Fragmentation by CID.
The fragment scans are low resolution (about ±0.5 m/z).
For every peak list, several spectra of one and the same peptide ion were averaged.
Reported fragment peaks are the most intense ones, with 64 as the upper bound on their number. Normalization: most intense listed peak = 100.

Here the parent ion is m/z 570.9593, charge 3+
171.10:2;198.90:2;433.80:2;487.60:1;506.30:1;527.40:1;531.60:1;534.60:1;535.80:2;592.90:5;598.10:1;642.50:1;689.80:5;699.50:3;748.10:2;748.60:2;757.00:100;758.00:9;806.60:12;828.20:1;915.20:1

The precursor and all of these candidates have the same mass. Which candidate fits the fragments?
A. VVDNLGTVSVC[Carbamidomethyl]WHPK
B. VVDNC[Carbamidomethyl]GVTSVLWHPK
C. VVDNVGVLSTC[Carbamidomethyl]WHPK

The peptide is VVDNVGVLSTC[Carbamidomethyl]WHPK (C). Matched b and y ions by option: 7 for A, 6 for B and 9 for C.

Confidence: almost certain
Fragment annotation: y(10)++ = 592.90, y(12)++ = 699.50, y(13)++ = 757.00, y(14)++ = 806.60, b(2) = 198.90